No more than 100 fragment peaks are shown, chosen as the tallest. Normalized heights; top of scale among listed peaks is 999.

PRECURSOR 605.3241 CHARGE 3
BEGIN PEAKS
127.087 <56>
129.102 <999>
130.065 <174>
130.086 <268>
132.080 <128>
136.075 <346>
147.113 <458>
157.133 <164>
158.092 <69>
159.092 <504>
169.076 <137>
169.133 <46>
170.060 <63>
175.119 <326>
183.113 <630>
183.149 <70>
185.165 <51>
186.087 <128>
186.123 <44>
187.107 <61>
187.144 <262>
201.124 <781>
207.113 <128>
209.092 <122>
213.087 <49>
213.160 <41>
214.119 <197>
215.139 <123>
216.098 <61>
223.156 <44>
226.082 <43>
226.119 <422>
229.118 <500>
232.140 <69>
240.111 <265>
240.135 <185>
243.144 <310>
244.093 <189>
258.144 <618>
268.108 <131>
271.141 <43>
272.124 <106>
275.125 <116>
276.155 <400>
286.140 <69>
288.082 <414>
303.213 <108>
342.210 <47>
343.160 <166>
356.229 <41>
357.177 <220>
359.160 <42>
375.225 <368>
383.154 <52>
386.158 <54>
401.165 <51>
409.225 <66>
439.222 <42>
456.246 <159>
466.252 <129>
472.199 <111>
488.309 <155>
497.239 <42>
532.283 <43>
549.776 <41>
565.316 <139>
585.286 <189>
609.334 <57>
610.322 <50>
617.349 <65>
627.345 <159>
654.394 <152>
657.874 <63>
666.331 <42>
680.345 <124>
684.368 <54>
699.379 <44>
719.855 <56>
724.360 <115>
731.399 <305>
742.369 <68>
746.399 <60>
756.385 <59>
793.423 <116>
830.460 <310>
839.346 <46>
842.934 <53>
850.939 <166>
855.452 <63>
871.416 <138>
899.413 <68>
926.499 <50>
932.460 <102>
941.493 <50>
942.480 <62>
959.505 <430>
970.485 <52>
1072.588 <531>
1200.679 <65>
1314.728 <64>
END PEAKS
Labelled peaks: 147.113 is y(1), 276.155 is y(2), 375.225 is y(3), 488.309 is y(4), 617.349 is y(5), 731.399 is y(6), 830.460 is y(7), 959.505 is y(8), 1072.588 is y(9), 1200.679 is y(10), 1314.728 is y(11), 657.874 is y(11)²⁺, 793.423 is y(14)²⁺, 850.939 is y(15)²⁺, 229.118 is b(2), 286.140 is b(3), 401.165 is b(4), 742.369 is b(7), 855.452 is b(8), 129.102 is y(1)-H2O, 130.086 is y(1)-NH3, 941.493 is y(8)-H2O, 942.480 is y(8)-NH3, 383.154 is b(4)-H2O, 724.360 is b(7)-H2O, 201.124 is a(2), 258.144 is a(3), 272.124 is int. GDV, 288.082 is int. DGD, 343.160 is int. EVN, 356.229 is int. NKL, 357.177 is int. NEL, 456.246 is int. LEVN
Rank 1: LDGDVNKLEVNELVEK - 99%
Modified residues: none; Calculated monoisotopic mass: 1812.9469 Da; Share of listed intensity explained: 50%; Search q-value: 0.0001; Protein match: Fibrinogen C-terminal domain-containing protein (DPMN_186126, A0A9D4DLQ6); Protein positions: 214-229; Observed mass: 1812.950 Da; Order not shown by the fragments: none

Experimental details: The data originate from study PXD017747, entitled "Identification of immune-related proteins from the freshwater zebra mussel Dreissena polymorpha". The sample comes from Dreissena polymorpha. Cleavage enzyme: trypsin. Measurements were performed with Q Exactive HF as the instrument.